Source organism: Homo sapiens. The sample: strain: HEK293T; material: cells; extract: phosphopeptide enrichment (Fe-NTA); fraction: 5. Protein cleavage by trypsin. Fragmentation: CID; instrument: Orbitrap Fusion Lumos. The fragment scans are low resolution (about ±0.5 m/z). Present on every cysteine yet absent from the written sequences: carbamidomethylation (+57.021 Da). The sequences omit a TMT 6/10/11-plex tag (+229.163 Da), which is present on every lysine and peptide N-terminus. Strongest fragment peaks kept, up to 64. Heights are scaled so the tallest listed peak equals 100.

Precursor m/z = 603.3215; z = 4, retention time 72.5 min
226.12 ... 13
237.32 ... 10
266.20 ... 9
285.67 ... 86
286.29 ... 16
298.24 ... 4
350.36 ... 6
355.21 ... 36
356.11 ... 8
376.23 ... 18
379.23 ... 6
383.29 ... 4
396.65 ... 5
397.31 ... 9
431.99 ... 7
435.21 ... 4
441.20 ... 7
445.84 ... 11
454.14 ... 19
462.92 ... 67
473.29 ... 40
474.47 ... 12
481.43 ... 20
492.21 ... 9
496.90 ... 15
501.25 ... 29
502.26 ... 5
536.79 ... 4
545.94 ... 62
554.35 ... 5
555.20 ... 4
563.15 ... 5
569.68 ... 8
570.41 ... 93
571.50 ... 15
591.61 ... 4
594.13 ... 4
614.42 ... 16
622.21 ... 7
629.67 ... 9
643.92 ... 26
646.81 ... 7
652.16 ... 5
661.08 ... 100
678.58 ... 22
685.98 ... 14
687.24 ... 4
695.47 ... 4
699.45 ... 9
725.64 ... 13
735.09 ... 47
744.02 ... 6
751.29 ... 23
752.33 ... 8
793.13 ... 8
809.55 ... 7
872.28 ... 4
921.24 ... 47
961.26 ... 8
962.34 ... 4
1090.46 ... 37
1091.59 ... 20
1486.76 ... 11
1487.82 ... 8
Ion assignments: 376.23 y1, 473.29 y2, 237.32 y2++, 570.41 y3, 285.67 y3++, 699.45 y4, 350.36 y4++, 462.92 y6++, 661.08 y10++, 725.64 y11++, 445.84 b6++, 481.43 b7++, 1090.46 b8, 643.92 b10++, 687.24 b11++, 1486.76 b12, 921.24 b15++, 501.25 b3-H3PO4, 496.90 b8-H3PO4++, 678.58 b11-H2O++, 735.09 b12-H2O++, 474.47 y2 isotope, 502.26 b3-H3PO4 isotope, 571.50 y3 isotope, 1091.59 b8 isotope, 1487.82 b12 isotope
Match: STT(ph)PPPAEPVSLPQEPPK
How sure: fair
Other contenders: ST(ph)TPPPAEPVSLPQEPPK (speculative); S(ph)TTPPPAEPVSLPQEPPK (speculative)
These differ only in where the modification sits.
From protein: Ras GTPase-activating protein-binding protein 2 (G3BP2, Q9UN86)
Location: 225-242
Species: Homo sapiens
Measured neutral mass: 2409.257 Da